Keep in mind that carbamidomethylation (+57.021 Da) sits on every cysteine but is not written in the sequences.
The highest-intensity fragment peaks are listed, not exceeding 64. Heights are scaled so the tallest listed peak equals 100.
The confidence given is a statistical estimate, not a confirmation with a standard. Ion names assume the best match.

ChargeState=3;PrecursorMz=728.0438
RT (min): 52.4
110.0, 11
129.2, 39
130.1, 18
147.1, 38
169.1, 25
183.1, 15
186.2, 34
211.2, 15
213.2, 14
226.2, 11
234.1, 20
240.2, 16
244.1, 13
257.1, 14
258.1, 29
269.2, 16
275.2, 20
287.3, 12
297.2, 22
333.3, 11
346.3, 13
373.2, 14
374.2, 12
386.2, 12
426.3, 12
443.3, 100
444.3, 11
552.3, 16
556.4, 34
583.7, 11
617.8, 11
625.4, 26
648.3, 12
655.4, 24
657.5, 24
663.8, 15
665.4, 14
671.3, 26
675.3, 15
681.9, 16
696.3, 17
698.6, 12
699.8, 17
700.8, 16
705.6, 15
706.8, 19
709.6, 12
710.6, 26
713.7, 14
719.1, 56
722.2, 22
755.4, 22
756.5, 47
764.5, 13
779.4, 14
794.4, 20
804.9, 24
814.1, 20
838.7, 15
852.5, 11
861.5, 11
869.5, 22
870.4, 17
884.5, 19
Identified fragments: 110.0 imm. H, 147.1 y1, 186.2 b2, 257.1 y2-H2O, 269.2 b3-H2O, 275.2 y2, 333.3 b6++, 346.3 y3, 443.3 y4, 444.3 y4 M+1, 552.3 b5, 556.4 y5, 648.3 b6-NH3 or b11-H2O++, 655.4 y6, 657.5 b11++, 665.4 b6, 722.2 precursor-H2O+++, 756.5 y7, 764.5 b13++, 794.4 b7, 814.1 b14++, 869.5 y8, 884.5 y15++
Leading candidate: GQTQHLEKDEM(+15.99)LTVLPAQK (prob. 99%)
Modifications: oxidation on M11 | Calculated mass: 2181.1100 Da | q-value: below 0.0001 | Source protein: DNA-directed RNA polymerase (SPN3US_0034, G5DEC7) | Species: Salmonella phage | Order not shown by the fragments: G1-Q2, T3-Q4, K8-M11

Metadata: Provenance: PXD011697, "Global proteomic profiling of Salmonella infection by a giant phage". Species of origin: Salmonella phage SPN3US. Conditions of this sample: material: cells; medium: M9CA medium with glucose. The protease here was trypsin. Measurements were performed with Orbitrap Fusion Lumos as the instrument. Fragments were measured at unit resolution, so match them within 0.5 m/z.